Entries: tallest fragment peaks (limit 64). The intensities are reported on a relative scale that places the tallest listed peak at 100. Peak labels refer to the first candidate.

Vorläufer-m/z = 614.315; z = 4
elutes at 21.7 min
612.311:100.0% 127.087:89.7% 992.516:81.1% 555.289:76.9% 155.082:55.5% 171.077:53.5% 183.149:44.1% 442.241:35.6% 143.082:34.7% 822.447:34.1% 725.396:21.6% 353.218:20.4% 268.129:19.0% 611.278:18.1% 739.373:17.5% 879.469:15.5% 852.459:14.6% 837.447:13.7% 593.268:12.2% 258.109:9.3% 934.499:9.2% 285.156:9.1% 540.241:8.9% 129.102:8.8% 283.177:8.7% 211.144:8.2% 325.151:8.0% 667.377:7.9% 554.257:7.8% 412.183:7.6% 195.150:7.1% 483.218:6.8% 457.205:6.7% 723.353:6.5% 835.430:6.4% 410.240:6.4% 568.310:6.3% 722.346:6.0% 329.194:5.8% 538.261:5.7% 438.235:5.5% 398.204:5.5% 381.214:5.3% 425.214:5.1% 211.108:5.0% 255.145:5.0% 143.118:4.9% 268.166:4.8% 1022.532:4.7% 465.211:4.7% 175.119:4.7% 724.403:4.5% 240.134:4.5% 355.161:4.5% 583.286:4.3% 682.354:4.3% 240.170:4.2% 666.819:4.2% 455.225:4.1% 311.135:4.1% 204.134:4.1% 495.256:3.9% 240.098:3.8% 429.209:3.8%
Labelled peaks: 127.087 (a2), 143.082 (int. P[Oxidation]G-CO), 155.082 (b2), 171.077 (int. P[Oxidation]G), 175.119 (y1), 183.149 (int. PI-CO), 211.108 (int. PP[Oxidation]), 211.144 (int. PI), 240.098 (int. P[Oxidation]GS-H2O), 240.134 (a3), 255.145 (y2-NH3), 258.109 (int. P[Oxidation]GS), 268.129 (b3), 268.166 (int. GPI), 283.177 (int. PGK), 285.156 (int. GLN), 325.151 (b4), 329.194 (y3), 355.161 (int. PP[Oxidation]GS), 381.214 (int. LP[Oxidation]GP), 398.204 (int. PGKD), 412.183 (b5), 425.214 (y4-NH3), 438.235 (int. P[Oxidation]GPIG), 442.241 (y4), 455.225 (a6), 457.205 (int. P[Oxidation]GSAGA), 465.211 (b6-H2O), 483.218 (b6), 538.261 (y5-NH3), 540.241 (b7), 555.289 (y5), 568.310 (int. PGKDGL), 583.286 (a8), 593.268 (b8-H2O), 611.278 (b8), 612.311 (y6), 666.819 (b16-NH3++), 723.353 (b17-NH3++), 725.396 (y7), 822.447 (y8), 879.469 (y9), 992.516 (y10)
Best candidate: GPP[Oxidation]GSAGAPGKDGLNGLP[Oxidation]GPIGP[Oxidation]P[Oxidation]GPR
Assignment confidence: 65%
Other candidates: something else (confidence 35%)

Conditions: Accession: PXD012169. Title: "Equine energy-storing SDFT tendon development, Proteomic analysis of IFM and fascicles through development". Material from Equus caballus was analysed. Experimental condition: material: superficial digital flexor tendon fascicles. The enzyme used for digestion was trypsin. Recorded on Q Exactive.